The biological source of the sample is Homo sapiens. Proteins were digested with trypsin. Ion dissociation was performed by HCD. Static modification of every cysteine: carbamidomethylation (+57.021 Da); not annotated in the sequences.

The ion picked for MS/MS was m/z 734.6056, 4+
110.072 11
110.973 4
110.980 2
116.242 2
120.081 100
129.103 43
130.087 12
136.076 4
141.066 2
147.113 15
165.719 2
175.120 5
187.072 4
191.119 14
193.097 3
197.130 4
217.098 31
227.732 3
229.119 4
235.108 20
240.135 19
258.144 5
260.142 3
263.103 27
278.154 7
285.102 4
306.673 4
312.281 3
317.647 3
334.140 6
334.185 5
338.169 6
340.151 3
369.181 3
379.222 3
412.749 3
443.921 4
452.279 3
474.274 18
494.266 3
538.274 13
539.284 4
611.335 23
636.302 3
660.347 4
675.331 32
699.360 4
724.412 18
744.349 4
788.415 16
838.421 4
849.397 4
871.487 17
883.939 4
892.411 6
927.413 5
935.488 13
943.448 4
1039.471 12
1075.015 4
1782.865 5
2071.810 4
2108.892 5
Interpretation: FDADEKGYIEEKELDAFFLHM[Oxidation]LMK, probable, 90%
Theoretical neutral mass: 2934.3820 Da
Precursor mass error: +3.9 ppm
Intensity explained: 73%
Organism: Homo sapiens
Measured neutral mass: 2934.393 Da
Matched peaks: 120.08 F immonium; 129.10 y1-H2O+; 675.33 y5+; 263.10 b2+; 611.34 y5-CH4SO+; 235.11 a2+; 240.14 EK-H2O internal; 724.41 y6-CH4SO+; 474.27 y4-CH4SO+; 871.49 y7-CH4SO+; 788.42 y6+; 147.11 y1+; 538.27 y4+; 935.49 y7+; 1039.47 b9+; 130.09 y1-NH3+; 110.07 H immonium; 278.15 y2+; 338.17 y5++; 334.14 b3+; 258.14 EK internal; 927.41 b16++; 187.07 DA internal; 136.08 Y immonium; 285.10 HM[Oxidation] internal; 229.12 LD internal; 260.14 y2-H2O+